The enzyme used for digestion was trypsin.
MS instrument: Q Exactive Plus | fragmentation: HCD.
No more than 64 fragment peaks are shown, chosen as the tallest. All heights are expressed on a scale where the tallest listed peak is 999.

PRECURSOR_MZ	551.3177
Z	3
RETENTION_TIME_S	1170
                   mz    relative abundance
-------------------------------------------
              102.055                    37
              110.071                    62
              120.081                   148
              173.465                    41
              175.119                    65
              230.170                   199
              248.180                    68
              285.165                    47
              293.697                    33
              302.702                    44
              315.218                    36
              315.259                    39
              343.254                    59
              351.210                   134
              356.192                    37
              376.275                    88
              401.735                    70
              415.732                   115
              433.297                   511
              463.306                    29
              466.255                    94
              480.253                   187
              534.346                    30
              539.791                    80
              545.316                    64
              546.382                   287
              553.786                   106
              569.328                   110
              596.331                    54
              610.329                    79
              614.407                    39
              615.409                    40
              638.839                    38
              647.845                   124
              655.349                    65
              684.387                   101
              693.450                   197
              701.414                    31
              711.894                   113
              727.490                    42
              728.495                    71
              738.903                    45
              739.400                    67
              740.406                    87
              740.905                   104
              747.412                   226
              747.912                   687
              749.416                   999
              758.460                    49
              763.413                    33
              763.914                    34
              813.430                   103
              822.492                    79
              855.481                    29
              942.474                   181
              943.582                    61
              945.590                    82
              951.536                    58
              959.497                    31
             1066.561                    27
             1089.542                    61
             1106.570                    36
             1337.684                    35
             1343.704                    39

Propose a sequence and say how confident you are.
[TMT6plex]-ISRDEEFLGK[TMT6plex]
Match confidence: near certain

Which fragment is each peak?
433.297 = y2, 546.382 = y3, 230.170 = whole tag, 693.450 = y4, 480.253 = b6++, 942.474 = b6-NH3, 120.081 = Imm-F, 351.210 = b4++, 415.732 = b5++, 553.786 = b7++, 813.430 = b5-NH3, 684.387 = b4-NH3, 376.275 = y1, 822.492 = y5, 610.329 = b8++, 655.349 = y9++, 545.316 = p-H2O+++, 1089.542 = b7-NH3, 343.254 = b1, 951.536 = y6, 315.259 = a1, 638.839 = b9++, 102.055 = Imm-E, 356.192 = y7+++, 1106.570 = b7, 293.697 = b3++, 959.497 = b6, 701.414 = b4, 1066.561 = y7